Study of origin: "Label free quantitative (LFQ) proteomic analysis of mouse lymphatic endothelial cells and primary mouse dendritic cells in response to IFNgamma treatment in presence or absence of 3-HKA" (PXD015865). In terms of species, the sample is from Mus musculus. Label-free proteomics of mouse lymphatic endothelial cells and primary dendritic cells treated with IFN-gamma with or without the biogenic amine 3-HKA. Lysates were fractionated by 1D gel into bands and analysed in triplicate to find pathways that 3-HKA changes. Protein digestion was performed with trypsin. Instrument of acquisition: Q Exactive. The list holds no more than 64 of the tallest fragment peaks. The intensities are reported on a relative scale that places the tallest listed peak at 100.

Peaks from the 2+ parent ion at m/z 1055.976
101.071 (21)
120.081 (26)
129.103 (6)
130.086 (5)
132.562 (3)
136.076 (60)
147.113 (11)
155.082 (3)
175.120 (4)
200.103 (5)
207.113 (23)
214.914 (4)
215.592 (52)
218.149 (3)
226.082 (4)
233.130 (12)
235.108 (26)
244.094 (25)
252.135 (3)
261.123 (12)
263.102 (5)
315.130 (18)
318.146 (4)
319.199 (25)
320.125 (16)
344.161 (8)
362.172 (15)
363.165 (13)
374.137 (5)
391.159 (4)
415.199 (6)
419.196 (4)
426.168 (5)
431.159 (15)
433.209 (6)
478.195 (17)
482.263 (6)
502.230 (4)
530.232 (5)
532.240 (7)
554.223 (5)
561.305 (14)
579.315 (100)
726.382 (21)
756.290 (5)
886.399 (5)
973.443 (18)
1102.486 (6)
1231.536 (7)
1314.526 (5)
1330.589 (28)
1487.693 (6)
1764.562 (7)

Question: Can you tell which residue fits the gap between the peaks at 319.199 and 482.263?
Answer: A residue mass of 163.063, that of tyrosine (Y), matches the observed gap of 163.064.

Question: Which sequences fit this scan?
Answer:
- YAQDFGVVEESC(cam)FPYTAK (99%)

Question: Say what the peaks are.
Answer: 147.113 [y1] | 218.149 [y2] | 319.199 [y3] | 482.263 [y4] | 579.315 [y5] | 726.382 [y6] | 886.399 [y7] | 973.443 [y8] | 1102.486 [y9] | 1231.536 [y10] | 1330.589 [y11] | 235.108 [b2] | 363.165 [b3] | 478.195 [b4] | 129.103 [y1-H2O] | 130.086 [y1-NH3] | 561.305 [y5-H2O] | 207.113 [a2] | 200.103 [AQ internal] | 233.130 [PY-CO internal] | 244.094 [QD internal] | 261.123 [PY internal] | 263.102 [DF internal] | 315.130 [AQD internal] | 320.125 [DFG internal] | 344.161 [PYT-H2O internal] | 362.172 [PYT internal] | 391.159 [QDF internal] | 419.196 [DFGV internal] | 433.209 [PYTA internal] | 101.071 [immonium Q] | 120.081 [immonium F] | 136.076 [immonium Y]

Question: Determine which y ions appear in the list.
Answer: y1, y2, y3, y4, y5, y6, y7, y8, y9, y10 and y11.

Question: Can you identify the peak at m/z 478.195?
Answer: The ion b4 accounts for m/z 478.195: the first 4 residues (YAQD), charge 1+.

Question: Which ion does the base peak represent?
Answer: m/z 579.315: y5, the last 5 residues (PYTAK), charge 1+.

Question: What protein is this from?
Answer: Dipeptidyl peptidase 1 (Ctsc, P97821), residues 309 to 326.